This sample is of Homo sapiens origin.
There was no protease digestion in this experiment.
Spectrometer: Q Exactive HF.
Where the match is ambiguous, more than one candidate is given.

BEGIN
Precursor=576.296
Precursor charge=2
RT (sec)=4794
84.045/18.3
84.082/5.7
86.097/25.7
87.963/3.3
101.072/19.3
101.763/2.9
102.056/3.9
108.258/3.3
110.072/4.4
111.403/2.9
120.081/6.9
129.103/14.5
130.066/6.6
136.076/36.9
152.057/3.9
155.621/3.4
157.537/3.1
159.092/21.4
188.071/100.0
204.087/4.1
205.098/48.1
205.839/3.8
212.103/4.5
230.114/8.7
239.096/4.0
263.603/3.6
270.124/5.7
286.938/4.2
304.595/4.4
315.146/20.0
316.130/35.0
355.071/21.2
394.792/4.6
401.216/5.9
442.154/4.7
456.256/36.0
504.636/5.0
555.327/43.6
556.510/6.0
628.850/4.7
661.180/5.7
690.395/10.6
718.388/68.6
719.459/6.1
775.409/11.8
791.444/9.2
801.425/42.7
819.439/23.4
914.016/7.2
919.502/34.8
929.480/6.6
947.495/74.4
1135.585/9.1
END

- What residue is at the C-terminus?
  W = tryptophan.

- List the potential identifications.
  ARLDVYTQW - very strong

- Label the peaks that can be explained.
  84.045 [Q-NH3 immonium], 86.097 [L/I immonium], 101.072 [Q immonium], 136.076 [Y immonium], 159.092 [W immonium], 205.098 [y1], 212.103 [int. TQ-H2O], 230.114 [int. TQ], 315.146 [y2-H2O], 316.130 [y2-NH3], 401.216 [b7-H2O 2+], 456.256 [b4], 555.327 [b5], 690.395 [a6], 718.388 [b6], 791.444 [a7], 801.425 [b7-H2O], 819.439 [b7], 919.502 [a8], 929.480 [b8-H2O], 947.495 [b8]

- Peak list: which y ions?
  y1.